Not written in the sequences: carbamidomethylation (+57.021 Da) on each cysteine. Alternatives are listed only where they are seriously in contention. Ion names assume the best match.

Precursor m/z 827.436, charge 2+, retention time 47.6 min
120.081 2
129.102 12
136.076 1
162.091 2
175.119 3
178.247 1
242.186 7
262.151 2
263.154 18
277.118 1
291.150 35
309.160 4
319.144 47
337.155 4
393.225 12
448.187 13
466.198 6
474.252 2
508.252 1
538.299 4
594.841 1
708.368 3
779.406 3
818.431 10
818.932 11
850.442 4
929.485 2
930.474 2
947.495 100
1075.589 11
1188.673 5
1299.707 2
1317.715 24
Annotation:
m/z 175.12: y1
m/z 393.23: y3
m/z 508.25: y4
m/z 708.37: y6
m/z 779.41: y7
m/z 850.44: y8
m/z 947.50: y9
m/z 474.25: y9++
m/z 1075.59: y10
m/z 538.30: y10++
m/z 1188.67: y11
m/z 594.84: y11++
m/z 1317.72: y12
m/z 337.16: b2
m/z 466.20: b3
m/z 930.47: y9-NH3
m/z 1299.71: y12-H2O
m/z 319.14: b2-H2O
m/z 448.19: b3-H2O
m/z 929.49: b8-NH3
m/z 162.09: a1
m/z 309.16: a2
m/z 818.43: precursor-H2O++
m/z 242.19: int(LK)
m/z 277.12: int(FE)
m/z 120.08: F immonium
m/z 818.93: precursor-H2O++ isotope
Sequences that fit:
- (+42.01)-FFELKPAATVDAFR (likely, 80%)
Neutral mass: 1652.857 Da

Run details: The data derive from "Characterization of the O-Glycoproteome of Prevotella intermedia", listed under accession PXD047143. Sample species: Prevotella intermedia ATCC 25611 = DSM 20706. Experimental condition: strain: ATCC 25611. Protease for the digest: trypsin. Mass spectrometer: Orbitrap Fusion Lumos.